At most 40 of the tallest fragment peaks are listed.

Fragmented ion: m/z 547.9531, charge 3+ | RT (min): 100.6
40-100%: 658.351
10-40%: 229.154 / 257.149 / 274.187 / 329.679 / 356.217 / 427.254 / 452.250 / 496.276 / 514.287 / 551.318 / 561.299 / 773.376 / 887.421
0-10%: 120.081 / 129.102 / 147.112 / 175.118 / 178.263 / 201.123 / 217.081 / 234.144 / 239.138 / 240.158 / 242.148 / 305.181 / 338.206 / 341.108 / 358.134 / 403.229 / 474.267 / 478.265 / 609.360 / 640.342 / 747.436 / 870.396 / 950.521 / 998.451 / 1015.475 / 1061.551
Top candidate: (ac)-TLVASIQNDPSAEVR (strong)
Mods: acetylation on the N-terminus | Mass error: +0.3 ppm | Bond coverage: 13 of 14 | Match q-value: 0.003 | Protein's organism: Saccharomyces cerevisiae | Neutral mass: 1640.837 Da | Residues whose order the peaks leave open: T1-L2
What each peak is: 175.118 = y1 +R | 274.187 = y2 +V | 403.229 = y3 +E | 474.267 = y4 +A | 561.299 = y5 +S | 658.351 = y6 +P | 329.679 = y6 2+ | 773.376 = y7 +D | 887.421 = y8 +N | 1015.475 = y9 +Q | 257.149 = b2 +(ac)-TL | 356.217 = b3 +V | 427.254 = b4 +A | 514.287 = b5 +S | 640.342 = y6-H2O | 870.396 = y8-NH3 | 998.451 = y9-NH3 | 239.138 = b2-H2O | 338.206 = b3-H2O | 496.276 = b5-H2O | 609.360 = b6-H2O | 229.154 = a2 | 201.123 = int. SI | 242.148 = int. IQ | 358.134 = int. QND

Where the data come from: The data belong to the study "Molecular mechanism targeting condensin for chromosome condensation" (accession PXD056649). The analysed material came from Saccharomyces cerevisiae. The protease used was trypsin. The data come from Orbitrap Fusion Lumos.